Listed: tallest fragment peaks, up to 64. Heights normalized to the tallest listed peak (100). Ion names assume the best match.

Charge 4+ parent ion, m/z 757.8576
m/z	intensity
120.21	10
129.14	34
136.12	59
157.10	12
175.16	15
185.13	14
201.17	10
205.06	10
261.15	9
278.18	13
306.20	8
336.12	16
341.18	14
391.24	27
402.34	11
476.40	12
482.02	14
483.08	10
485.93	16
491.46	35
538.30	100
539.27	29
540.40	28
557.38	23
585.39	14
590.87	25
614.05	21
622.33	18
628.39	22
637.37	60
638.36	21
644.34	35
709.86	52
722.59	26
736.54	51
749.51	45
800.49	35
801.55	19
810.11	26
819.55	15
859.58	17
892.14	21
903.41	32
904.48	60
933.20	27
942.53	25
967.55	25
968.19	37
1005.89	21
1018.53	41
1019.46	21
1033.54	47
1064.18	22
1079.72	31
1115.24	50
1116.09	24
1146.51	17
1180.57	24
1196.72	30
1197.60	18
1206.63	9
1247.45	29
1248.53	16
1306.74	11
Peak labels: {"y1": 175.16, "y2": 278.18, "y3": 391.24, "y4": 538.30, "y5": 637.37, "y6": 800.49, "y7": 903.41, "y8": 1018.53, "y9": 1146.51, "y10": 1247.45, "y23^3": 967.55, "b12^2": 736.54, "b12^3": 491.46, "b13^2": 810.11, "b18^2": 1115.24, "b19^2": 1196.72, "y1-18": 157.10, "y2-17": 261.15, "b15-18^2": 933.20, "a11": 1306.74, "b5-18 or b15^3": 628.39, "immonium F": 120.21, "immonium Y": 136.12, "y4 isotope": 539.27, "y5 isotope": 638.36, "y6 isotope": 801.55, "y8 isotope": 1019.46}
Candidate sequences: {"KFTRLPEEEFGHFYTQDCYVFLCR": 0.99}
Modifications: none; Molecular formula: C140H198N34O38S2; Calculated mass: 3027.4048 Da; Mass error: -1.1 ppm; Protein's organism: Mus musculus; Precursor neutral mass: 3027.401 Da

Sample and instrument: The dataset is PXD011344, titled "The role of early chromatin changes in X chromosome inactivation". Sample: Mus musculus. The sample: strain: TX1072 female embryonic stem cell line or derived clone; material: embryonic stem cell nuclear extract; extract: anti-FLAG immunoprecipitation, on-bead digest. For digestion, trypsin was used. Recorded with HCD fragmentation (instrument: Orbitrap Fusion). Fragments were measured at unit resolution, so match them within 0.5 m/z.